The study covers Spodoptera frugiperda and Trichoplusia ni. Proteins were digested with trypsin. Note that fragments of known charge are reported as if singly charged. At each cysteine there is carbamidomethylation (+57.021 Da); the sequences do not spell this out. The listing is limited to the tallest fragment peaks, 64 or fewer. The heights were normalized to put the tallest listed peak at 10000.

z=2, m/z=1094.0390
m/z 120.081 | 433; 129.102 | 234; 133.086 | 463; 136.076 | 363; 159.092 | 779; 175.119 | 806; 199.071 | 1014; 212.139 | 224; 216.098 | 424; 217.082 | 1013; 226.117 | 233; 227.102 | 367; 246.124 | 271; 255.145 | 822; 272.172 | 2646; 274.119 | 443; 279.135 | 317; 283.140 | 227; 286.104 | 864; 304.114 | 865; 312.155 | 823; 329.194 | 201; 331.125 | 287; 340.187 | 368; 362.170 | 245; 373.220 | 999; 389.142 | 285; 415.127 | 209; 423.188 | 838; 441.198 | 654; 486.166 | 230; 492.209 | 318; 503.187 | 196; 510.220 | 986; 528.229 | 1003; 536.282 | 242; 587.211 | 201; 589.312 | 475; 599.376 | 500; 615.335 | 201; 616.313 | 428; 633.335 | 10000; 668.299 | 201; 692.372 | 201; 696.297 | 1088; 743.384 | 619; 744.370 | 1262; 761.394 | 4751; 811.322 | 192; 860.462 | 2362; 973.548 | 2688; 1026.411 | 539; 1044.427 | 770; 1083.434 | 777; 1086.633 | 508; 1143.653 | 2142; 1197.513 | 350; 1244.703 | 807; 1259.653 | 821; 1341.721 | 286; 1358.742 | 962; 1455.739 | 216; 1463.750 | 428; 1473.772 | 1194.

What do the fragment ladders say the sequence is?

At charge 2+, a precursor m/z of 1094.0390 gives a neutral mass of 2186.063 Da.

Reading the y ions from the C-terminus, with water plus a proton (19.018) as the start:
y1 175.119: +156.101 = R
y2 272.172: +97.053 = P
y3 373.220: +101.048 = T
y4 536.282: +163.062 = Y
y5 633.335: +97.053 = P
y6 761.394: +128.059 = Q
y7 860.462: +99.068 = V
y8 973.548: +113.086 = L/I
y9 1086.633: +113.085 = L/I
y10 1143.653: +57.020 = G
y11 1244.703: +101.050 = T
y12 1358.742: +114.039 = N
y13 1473.772: +115.030 = D
Delta (MH+ - last y): 713.30 = residues not identified by this step

b ladder from the N-terminus, baseline proton = 1.007:
b? 312.155: +311.148 = residues not identified by this step
b? 441.198: +129.043 = E
b? 528.229: +87.031 = S
b? 1044.427: +516.198 = residues not identified by this step

From b 528.229, y 1473.772 and the neutral mass: 186.08 = W

From these steps alone: [gap 311.148]ESWDNTGLLVQPYTPR. L is written for L/I.

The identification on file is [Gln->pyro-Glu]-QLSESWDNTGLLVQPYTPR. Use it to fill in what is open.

311.148: [Gln->pyro-Glu]-QLS, 311.148 by calculation
Total: 2186.064 Da calculated, 2186.063 Da from the precursor.

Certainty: 0.99
Fragment matches: imm(Y) at 136.076; imm(W) at 159.092; y1 at 175.119; int. SE-H2O at 199.071; int. NT at 216.098; int. SE at 217.082; int. QP at 226.117; int. SW-CO at 246.124; y2-NH3 at 255.145; y2 at 272.172; int. SW at 274.119; int. SES-H2O at 286.104; int. SES at 304.114; b3 at 312.155; int. DNT at 331.125; int. PYT at 362.170; y3 at 373.220; b4-H2O at 423.188; b4 at 441.198; int. SWDN at 503.187; b5-H2O at 510.220; b5 at 528.229; y4 at 536.282; y5-NH3 at 616.313; y5 at 633.335; b6-H2O at 696.297; y6-H2O at 743.384; y6-NH3 at 744.370; y6 at 761.394; b7-H2O at 811.322; y7 at 860.462; y8 at 973.548; b9-H2O at 1026.411; b9 at 1044.427; b10-H2O at 1083.434; y9 at 1086.633; y10 at 1143.653; b11-NH3 at 1197.513; y11 at 1244.703; y12-NH3 at 1341.721; y12 at 1358.742; y13 at 1473.772